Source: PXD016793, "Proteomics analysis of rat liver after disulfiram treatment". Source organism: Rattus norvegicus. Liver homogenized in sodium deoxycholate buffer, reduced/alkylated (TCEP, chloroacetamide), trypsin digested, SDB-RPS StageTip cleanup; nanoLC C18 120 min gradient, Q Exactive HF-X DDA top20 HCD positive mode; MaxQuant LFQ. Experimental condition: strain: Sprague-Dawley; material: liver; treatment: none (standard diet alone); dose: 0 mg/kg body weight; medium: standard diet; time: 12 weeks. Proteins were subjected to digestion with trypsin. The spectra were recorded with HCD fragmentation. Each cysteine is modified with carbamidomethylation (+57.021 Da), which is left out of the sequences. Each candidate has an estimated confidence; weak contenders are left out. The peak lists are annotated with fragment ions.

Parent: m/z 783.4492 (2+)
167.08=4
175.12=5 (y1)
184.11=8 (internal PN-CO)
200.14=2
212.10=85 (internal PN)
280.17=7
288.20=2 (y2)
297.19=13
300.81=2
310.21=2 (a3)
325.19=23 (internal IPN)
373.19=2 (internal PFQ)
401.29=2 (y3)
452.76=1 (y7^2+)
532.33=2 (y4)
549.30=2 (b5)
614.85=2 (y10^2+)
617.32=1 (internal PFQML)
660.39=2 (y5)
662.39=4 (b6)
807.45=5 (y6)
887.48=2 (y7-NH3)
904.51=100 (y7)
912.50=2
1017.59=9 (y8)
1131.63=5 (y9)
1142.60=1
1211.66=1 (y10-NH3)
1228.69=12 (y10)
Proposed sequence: [Glu->pyro-Glu]-ELIPNIPFQMLLR
Assignment confidence: moderate, 70%